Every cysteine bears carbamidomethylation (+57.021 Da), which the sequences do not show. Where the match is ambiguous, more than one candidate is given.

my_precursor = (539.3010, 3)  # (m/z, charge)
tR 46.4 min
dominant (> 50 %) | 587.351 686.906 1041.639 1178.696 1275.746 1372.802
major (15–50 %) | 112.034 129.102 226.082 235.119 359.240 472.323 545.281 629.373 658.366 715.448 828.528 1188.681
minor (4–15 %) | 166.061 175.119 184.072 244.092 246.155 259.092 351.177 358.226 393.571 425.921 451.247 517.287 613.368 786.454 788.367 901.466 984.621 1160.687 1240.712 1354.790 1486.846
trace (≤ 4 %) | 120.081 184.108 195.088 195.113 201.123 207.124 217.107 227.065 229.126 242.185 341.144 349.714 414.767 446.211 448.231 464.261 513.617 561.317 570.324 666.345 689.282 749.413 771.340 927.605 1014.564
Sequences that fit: {"(ac)-SNPPHGGVLKDLIAR": "99%"}
PTMs: acetylation on the N-terminus | Elemental formula: C71H118N22O21 | Intensity explained: 78% | Protein match: Sulfate adenylyltransferase (MET3, A0A8S8ZFK8) | Residues: 2-16 | Neutral mass: 1614.881 Da | Stretches of unproven order: none
Ion assignments: 175.119 [y1], 195.088 [internal HG], 195.113 [internal PP], 207.124 [internal PH-CO], 226.082 [b2-H2O], 227.065 [b2-NH3], 229.126 [y2-NH3], 235.119 [internal PH], 242.185 [internal LK], 244.092 [b2], 246.155 [y2], 341.144 [b3], 349.714 [y6-NH3^2+], 351.177 [internal HGGV], 358.226 [y6^2+], 359.240 [y3], 414.767 [y7^2+], 425.921 [y12^3+], 446.211 [internal NPPH], 448.231 [internal PHGGV], 472.323 [y4], 545.281 [internal PPHGGV], 561.317 [internal PHGGVL], 570.324 [y5-NH3], 587.351 [y5], 629.373 [y12-H2O^2+], 686.906 [y13^2+], 715.448 [y6], 771.340 [b8-NH3], 788.367 [b8], 828.528 [y7], 927.605 [y8], 984.621 [y9], 1041.639 [y10], 1160.687 [y11-H2O], 1178.696 [y11], 1275.746 [y12], 1354.790 [y13-H2O], 1372.802 [y13], 1486.846 [y14]

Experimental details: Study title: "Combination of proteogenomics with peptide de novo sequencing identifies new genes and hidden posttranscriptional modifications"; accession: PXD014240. The specimen is from Sordaria macrospora. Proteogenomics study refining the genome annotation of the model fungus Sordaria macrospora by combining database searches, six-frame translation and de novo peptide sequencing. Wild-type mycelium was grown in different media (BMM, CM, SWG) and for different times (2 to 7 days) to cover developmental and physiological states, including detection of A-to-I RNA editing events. Conditions of this sample: strain: R19027 (wild type); genotype: wild type; genome: PRJNA391581; material: mycelium; time: 7 days; medium: BMM liquid medium; method: trypsin digestion, pH 8. Proteins were proteolysed with trypsin.